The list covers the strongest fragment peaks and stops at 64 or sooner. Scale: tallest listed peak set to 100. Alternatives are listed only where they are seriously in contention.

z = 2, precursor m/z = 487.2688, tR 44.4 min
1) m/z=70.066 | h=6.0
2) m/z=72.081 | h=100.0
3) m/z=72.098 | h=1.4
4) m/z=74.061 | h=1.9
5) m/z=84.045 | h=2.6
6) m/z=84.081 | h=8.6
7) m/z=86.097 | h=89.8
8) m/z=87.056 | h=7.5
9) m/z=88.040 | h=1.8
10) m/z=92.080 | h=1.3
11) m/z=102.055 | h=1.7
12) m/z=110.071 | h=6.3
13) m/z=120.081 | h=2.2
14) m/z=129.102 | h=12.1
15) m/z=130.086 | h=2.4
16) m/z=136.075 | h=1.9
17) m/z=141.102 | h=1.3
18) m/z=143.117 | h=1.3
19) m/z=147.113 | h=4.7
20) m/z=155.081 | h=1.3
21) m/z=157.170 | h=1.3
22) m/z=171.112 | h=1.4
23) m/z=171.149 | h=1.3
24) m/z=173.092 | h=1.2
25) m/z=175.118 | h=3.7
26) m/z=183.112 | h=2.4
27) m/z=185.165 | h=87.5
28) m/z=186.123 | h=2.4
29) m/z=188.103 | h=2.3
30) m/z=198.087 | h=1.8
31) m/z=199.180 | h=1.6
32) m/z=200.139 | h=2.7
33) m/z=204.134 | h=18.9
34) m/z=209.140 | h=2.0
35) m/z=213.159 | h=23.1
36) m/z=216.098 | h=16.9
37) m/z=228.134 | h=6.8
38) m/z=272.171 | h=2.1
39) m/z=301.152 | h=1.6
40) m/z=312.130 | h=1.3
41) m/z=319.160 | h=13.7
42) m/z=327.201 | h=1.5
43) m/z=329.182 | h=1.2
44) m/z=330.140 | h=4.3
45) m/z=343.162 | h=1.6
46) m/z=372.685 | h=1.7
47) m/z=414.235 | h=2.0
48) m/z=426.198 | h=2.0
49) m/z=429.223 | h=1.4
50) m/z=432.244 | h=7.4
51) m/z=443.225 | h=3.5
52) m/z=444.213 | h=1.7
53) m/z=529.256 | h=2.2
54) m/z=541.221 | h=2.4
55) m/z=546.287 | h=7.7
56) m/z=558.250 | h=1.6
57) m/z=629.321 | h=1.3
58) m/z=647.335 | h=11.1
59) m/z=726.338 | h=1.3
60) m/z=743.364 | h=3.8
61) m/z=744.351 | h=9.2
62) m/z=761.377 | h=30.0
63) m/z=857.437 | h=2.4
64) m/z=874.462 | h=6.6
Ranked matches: not identified
Observed mass: 972.523 Da

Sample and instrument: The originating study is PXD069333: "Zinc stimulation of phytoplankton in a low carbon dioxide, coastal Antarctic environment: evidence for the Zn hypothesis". Shipboard incubation experiments with natural coastal Antarctic phytoplankton communities tested whether zinc, iron and vitamin B12 limit growth. Seawater was amended with iron, zinc, B12, combinations, or the iron chelator desferrioxamine B, and the biomass was analysed by metaproteomics to detect zinc and iron stress proteins. Recorded for this sample: organism: marine phytoplankton community (marine metagenome); material: seawater particulate biomass on GFF filter; setting: coastal Antarctic surface ocean, shipboard incubation. Digestion of the proteins employed trypsin. Measured on Orbitrap Fusion.